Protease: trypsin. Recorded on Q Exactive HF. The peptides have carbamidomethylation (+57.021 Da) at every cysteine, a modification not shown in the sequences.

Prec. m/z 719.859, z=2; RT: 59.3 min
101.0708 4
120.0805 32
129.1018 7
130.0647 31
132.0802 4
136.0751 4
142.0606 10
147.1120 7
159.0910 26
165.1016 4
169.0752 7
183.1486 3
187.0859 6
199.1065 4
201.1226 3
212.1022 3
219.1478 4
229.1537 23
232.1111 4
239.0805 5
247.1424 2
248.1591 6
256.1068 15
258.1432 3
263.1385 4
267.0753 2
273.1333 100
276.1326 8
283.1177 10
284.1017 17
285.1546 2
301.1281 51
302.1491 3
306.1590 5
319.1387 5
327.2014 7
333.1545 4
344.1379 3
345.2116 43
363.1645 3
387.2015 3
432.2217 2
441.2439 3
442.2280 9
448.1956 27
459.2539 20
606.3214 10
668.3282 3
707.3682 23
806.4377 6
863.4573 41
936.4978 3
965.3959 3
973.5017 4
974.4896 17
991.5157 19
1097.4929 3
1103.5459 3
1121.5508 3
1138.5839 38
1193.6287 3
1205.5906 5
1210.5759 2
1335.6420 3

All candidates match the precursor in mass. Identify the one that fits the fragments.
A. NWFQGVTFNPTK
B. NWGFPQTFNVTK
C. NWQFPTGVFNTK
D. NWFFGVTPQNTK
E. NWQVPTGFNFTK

A

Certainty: almost certain, 99%
What each peak is: y1 at 147.1120; y2 at 248.1591; y3 at 345.2116; y4 at 459.2539; y5 at 606.3214; y6 at 707.3682; y7 at 806.4377; y8 at 863.4573; y9 at 991.5157; y10 at 1138.5839; b2 at 301.1281; b3 at 448.1956; y1-H2O at 129.1018; y3-H2O at 327.2014; y4-H2O at 441.2439; y4-NH3 at 442.2280; y9-H2O at 973.5017; y9-NH3 at 974.4896; y10-NH3 at 1121.5508; b2-H2O at 283.1177; b2-NH3 at 284.1017; a2 at 273.1333; int. PT at 199.1065; int. VT at 201.1226; int. NP at 212.1022; int. GVT at 258.1432; int. FQ at 276.1326; int. QGV at 285.1546; int. FQG at 333.1545; int. TFN at 363.1645; int. FQGV at 432.2217; Imm-Q at 101.0708; Imm-F at 120.0805; Imm-W at 159.0910